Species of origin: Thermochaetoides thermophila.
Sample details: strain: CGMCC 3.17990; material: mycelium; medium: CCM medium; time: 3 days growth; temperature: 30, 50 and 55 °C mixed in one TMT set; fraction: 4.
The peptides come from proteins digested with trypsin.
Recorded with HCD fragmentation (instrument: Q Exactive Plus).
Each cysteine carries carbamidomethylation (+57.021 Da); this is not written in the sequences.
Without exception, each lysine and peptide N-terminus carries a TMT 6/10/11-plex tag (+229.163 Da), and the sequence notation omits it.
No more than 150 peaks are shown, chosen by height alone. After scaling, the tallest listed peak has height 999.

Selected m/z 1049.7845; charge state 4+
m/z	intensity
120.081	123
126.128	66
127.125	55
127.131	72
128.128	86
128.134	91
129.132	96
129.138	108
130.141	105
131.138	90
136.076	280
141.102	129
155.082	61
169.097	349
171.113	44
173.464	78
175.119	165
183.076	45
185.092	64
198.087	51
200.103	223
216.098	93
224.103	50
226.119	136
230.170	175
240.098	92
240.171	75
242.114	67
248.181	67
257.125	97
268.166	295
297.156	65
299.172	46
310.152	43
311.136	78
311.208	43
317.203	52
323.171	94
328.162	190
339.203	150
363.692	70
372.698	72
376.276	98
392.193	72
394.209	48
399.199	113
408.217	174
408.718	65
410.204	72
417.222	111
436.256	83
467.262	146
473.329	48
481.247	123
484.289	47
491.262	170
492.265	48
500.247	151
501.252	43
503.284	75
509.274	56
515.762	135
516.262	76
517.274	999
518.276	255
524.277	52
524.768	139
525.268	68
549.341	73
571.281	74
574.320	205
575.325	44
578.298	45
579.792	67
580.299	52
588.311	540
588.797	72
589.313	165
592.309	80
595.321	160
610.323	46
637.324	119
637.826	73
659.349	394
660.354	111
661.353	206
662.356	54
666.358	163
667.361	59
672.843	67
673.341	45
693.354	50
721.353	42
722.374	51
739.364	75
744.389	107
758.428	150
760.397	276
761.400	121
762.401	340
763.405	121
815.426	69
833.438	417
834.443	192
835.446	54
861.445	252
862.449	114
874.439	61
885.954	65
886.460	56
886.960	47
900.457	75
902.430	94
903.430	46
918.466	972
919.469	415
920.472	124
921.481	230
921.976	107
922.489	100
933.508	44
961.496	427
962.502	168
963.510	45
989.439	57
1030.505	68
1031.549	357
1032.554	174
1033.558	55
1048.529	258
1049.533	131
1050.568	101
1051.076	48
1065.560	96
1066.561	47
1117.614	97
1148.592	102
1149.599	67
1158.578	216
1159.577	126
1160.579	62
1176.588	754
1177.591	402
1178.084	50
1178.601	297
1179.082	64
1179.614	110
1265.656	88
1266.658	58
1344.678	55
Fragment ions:
120.081	imm. F
126.128	tag reporter
127.125	tag reporter
127.131	tag reporter
128.128	tag reporter
128.134	tag reporter
129.132	tag reporter
129.138	tag reporter
130.141	tag reporter
131.138	tag reporter
136.076	imm. Y
141.102	internal PA-CO
155.082	internal GP
169.097	internal PA
171.113	internal AV
175.119	y1
185.092	internal PS
198.087	internal QS-H2O
200.103	internal AQ
216.098	internal QS
224.103	internal GPS-H2O
226.119	internal QP
230.170	cleaved tag
242.114	internal GPS
257.125	internal QQ
268.166	internal PAV
297.156	internal QPA
299.172	internal VAQ
317.203	b1
323.171	internal PAGP
328.162	internal AQQ
339.203	internal PAVA
399.199	internal AQQA
410.204	internal PAGPS
467.262	internal PAVAQ
500.247	y5-NH3
501.252	y5-NH3 iso1
503.284	b2
509.274	internal PAGPSV
517.274	y5
518.276	y5 iso1
571.281	y6-NH3
574.320	b3
575.325	b3 iso1
588.311	y6
589.313	y6 iso1
595.321	internal PAVAQQ
659.349	y7
660.354	y7 iso1
661.353	b4
662.356	b4 iso1
744.389	b5-H2O
760.397	y8
761.400	y8 iso1
762.401	b5
763.405	b5 iso1
815.426	b6-H2O
833.438	b6
834.443	b6 iso1
835.446	b6 iso2
861.445	y9
862.449	y9 iso1
900.457	y10-H2O
918.466	y10
919.469	y10 iso1
920.472	y10 iso2
933.508	a7
961.496	b7
962.502	b7 iso1
963.510	b7 iso2
1031.549	y11
1032.554	y11 iso1
1033.558	y11 iso2
1148.592	a9
1149.599	a9 iso1
1158.578	b9-H2O
1159.577	b9-H2O iso1
1160.579	b9-H2O iso2
1176.588	b9
1177.591	b9 iso1
1178.601	b9 iso2
1179.614	b9 iso3
1265.656	y13
1266.658	y13 iso1
1344.678	b11
Candidate: SWASTAQSQPAVAQQAPAGPSVTEYSTSFLGTTAAPSSAR
Reliability: fairly high, 90%
Precursor error: +10.2 ppm | Share of listed intensity explained: 73% | Cleavages seen: 18 of 39 | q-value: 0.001 | Protein: Uncharacterized protein (CTHT_0039320, G0S3Y5) | Observed mass: 4195.109 Da